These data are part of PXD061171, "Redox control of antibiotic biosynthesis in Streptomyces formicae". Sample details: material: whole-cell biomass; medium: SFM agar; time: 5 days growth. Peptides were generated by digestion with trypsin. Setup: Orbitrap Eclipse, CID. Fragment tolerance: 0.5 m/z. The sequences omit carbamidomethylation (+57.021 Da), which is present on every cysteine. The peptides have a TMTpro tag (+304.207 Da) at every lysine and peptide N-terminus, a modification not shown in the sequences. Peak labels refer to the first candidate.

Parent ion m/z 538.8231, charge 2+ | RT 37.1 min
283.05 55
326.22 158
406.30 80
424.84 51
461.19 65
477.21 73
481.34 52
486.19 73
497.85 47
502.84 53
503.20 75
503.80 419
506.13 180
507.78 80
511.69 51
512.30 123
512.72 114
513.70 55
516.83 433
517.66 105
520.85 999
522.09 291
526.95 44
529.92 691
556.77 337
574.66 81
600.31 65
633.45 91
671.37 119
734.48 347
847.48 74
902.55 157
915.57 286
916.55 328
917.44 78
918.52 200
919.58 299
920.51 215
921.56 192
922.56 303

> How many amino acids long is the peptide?
Number of residues: 8.

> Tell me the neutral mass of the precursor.
With 1.00728 as the proton mass, (m/z − 1.00728) × 2 = 1075.632 Da.

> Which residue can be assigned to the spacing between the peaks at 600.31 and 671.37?
With a residue mass of 71.04, alanine (A) matches the gap of 71.06.

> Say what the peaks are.
  600.31 y6+
  671.37 y7+
  406.30 b1+
  477.21 b2+
  633.45 b4+
  734.48 b5+
  902.55 b7+
  326.22 y3-NH3+
  529.92 p-H2O++

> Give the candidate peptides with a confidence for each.
TAGVTPAR (99%)

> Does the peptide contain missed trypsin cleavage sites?
None.

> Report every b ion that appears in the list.
b1, b2, b4, b5 and b7.